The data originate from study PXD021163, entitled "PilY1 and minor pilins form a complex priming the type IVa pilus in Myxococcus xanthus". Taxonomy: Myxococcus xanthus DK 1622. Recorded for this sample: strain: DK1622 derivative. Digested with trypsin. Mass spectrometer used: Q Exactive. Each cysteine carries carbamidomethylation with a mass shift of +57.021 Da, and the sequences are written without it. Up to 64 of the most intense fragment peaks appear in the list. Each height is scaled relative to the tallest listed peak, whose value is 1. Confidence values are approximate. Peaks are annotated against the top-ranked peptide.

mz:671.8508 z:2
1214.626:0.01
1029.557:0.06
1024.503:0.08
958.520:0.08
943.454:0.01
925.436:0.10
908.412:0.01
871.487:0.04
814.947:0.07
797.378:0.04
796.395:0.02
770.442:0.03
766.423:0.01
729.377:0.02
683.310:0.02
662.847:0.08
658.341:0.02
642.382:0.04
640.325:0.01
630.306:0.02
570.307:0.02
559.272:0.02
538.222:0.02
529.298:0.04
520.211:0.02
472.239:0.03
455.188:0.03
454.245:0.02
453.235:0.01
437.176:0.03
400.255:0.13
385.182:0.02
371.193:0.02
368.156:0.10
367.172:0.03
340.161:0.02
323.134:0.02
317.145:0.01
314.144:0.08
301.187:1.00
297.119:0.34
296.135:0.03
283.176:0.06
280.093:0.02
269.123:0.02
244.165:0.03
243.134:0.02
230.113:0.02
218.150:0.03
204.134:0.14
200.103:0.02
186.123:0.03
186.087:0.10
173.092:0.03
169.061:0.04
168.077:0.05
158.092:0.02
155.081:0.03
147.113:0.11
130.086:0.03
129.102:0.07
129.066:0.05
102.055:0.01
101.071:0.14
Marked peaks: [(147.113, "y1+"), (204.134, "y2+"), (301.187, "y3+"), (400.255, "y4+"), (529.298, "y5+"), (642.382, "y6+"), (770.442, "y7+"), (871.487, "y8+"), (958.520, "y9+"), (1029.557, "y10+"), (1214.626, "y12+"), (186.087, "b2+"), (314.144, "b3+"), (385.182, "b4+"), (943.454, "b9+"), (129.102, "y1-H2O+"), (130.086, "y1-NH3+"), (186.123, "y2-H2O+"), (283.176, "y3-H2O+"), (570.307, "y11-H2O++"), (168.077, "b2-H2O+"), (169.061, "b2-NH3+"), (296.135, "b3-H2O+"), (297.119, "b3-NH3+"), (367.172, "b4-H2O+"), (368.156, "b4-NH3+"), (455.188, "b5-NH3+"), (683.310, "b7-H2O+"), (796.395, "b8-H2O+"), (797.378, "b8-NH3+"), (925.436, "b9-H2O+"), (1024.503, "b10-H2O+"), (101.071, "a1+"), (158.092, "a2+"), (662.847, "prec-H2O++"), (155.081, "int. PG"), (200.103, "int. QA"), (230.113, "int. TQ"), (243.134, "int. LE"), (317.145, "int. STQ"), (371.193, "int. QLE"), (472.239, "int. TQLE"), (102.055, "immonium E")]
Matches:
  QGQASTQLEVPGK - 99%
Modifications: none
Theoretical neutral mass: 1341.6888 Da
Protein: Large ribosomal subunit assembly factor BipA (typA, Q1D6Z7)
Order not fixed by the main ion series: none